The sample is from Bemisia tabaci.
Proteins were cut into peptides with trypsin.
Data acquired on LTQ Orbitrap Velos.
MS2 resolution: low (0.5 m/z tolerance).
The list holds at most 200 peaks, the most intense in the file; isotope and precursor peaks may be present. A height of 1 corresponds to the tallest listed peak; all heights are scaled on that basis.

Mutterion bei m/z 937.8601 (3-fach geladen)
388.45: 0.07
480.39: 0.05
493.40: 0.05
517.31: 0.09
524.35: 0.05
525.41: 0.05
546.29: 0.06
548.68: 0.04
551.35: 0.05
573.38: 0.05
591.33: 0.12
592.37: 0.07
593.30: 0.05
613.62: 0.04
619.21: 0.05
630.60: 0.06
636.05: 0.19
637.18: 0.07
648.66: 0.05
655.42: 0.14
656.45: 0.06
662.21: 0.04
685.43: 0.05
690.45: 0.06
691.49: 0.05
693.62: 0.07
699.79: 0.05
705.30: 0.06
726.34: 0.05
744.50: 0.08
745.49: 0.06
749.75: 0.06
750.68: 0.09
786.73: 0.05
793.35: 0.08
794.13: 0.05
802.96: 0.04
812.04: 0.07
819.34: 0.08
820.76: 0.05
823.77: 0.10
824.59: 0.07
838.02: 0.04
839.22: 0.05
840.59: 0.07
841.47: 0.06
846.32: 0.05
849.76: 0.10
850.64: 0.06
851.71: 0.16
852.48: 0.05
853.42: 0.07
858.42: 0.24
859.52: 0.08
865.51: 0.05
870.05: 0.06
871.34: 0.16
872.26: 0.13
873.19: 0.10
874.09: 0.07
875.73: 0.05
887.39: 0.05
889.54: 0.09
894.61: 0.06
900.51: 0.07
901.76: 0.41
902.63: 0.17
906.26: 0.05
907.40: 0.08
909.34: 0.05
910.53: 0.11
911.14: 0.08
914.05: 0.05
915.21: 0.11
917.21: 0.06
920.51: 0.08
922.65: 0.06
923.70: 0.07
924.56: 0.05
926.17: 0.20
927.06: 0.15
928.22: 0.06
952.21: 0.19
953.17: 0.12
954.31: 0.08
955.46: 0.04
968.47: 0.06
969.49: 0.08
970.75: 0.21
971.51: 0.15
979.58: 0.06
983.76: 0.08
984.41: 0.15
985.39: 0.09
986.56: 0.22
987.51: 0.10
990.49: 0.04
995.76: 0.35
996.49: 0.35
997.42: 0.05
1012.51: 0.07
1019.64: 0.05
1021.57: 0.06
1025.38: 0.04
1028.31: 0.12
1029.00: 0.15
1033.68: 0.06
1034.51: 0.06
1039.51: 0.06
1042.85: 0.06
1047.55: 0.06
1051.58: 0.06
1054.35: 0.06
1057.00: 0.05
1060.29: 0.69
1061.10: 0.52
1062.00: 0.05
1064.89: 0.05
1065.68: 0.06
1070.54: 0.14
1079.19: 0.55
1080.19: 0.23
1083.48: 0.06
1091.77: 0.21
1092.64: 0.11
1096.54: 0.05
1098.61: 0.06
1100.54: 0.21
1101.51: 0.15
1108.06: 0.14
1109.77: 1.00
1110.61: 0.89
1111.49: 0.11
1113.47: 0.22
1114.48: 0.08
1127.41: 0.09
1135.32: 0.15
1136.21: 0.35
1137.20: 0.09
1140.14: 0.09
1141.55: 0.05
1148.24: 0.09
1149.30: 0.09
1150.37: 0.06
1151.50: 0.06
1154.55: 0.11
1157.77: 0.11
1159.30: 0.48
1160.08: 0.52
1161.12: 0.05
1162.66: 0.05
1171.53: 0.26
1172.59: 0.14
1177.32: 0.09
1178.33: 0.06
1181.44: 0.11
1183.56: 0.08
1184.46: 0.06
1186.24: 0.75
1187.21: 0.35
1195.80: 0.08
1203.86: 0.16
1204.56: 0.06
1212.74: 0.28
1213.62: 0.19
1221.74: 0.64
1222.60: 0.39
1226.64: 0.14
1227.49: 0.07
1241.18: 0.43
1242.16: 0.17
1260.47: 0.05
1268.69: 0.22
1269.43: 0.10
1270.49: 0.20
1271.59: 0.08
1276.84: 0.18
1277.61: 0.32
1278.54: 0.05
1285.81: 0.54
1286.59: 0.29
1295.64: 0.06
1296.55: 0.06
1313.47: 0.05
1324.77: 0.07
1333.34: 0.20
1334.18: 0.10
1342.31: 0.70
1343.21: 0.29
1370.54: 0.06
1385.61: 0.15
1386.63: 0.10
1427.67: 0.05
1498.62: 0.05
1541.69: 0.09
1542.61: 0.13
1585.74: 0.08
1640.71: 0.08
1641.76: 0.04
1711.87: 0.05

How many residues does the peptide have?
25 residues.

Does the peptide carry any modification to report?
The answer is no.

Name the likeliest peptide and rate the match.
KLQATITDLELSLDVANKNNLELQK, 90%

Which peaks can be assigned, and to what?
517.31,y4
744.50,y6
858.42,y7
986.56,y8
1100.54,y9
1171.53,y10
636.05,y11²⁺
1385.61,y12
1585.74,y14
793.35,y14²⁺
1029.00,y18²⁺
1079.19,y19²⁺
1186.24,y21²⁺
1221.74,y22²⁺
1285.81,y23²⁺
1342.31,y24²⁺
655.42,b6
871.34,b8
984.41,b9
1113.47,b10
1226.64,b11
1541.69,b14
1711.87,b16
1091.77,b20²⁺
1148.24,b21²⁺
1269.43,b23²⁺
1203.86,b22-H2O²⁺
1212.74,b22²⁺ or y22-H2O²⁺
1333.34,b24²⁺ or y24-H2O²⁺
656.45,b6 M+1
859.52,y7 M+1
985.39,b9 M+1
987.51,y8 M+1
1101.51,y9 M+1
1114.48,b10 M+1
1172.59,y10 M+1
1227.49,b11 M+1
1386.63,y12 M+1